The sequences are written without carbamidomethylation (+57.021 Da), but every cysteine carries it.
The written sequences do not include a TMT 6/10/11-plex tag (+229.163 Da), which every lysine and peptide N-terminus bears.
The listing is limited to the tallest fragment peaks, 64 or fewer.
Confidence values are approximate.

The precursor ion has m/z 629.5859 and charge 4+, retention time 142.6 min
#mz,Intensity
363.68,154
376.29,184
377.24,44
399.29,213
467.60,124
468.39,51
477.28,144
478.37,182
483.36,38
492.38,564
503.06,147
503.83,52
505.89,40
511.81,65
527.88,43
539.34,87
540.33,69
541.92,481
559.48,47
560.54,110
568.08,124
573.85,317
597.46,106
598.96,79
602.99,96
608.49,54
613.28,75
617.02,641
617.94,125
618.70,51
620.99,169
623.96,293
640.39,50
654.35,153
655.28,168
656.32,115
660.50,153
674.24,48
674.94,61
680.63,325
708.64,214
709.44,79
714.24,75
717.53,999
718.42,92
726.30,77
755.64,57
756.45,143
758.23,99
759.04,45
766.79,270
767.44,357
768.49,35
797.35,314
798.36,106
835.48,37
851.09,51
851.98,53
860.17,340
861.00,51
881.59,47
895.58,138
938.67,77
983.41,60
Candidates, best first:
1. HDMLAWVNDSLHLNYTK (near certain, 99%)
PTMs: only the fixed ones | Formula: C108[13C]8H177N27[15N]2O31S | Explained intensity: 56% | Bond coverage: 12 of 16 | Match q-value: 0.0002 | Source protein: Microtubule-associated protein RP/EB family member 3 (MAPRE3, Q9UPY8) | Position in protein: 18-34 | Species: Homo sapiens | Stretches of unproven order: H1-M3, S10-L11, H12-L13
Matched peaks:
376.29 → y1
477.28 → y2
640.39 → y3
602.99 → y8(2+)
660.50 → y9(2+)
717.53 → y10(2+)
766.79 → y11(2+)
860.17 → y12(2+)
573.85 → y12(3+)
895.58 → y13(2+)
597.46 → y13(3+)
613.28 → b3
726.30 → b4
363.68 → b4(2+)
797.35 → b5
399.29 → b5(2+)
983.41 → b6
492.38 → b6(2+)
541.92 → b7(2+)
598.96 → b8(2+)
756.45 → b11(2+)
881.59 → b13(2+)
938.67 → b14(2+)
680.63 → b15(3+)
377.24 → y1 iso1
798.36 → b5 iso1

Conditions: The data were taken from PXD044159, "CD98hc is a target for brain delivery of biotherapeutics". The biological material was derived from Homo sapiens. Proteolytic enzyme: trypsin. Fragment spectra were generated by CID and measured on Orbitrap Fusion. The fragment scans are low resolution (about ±0.5 m/z).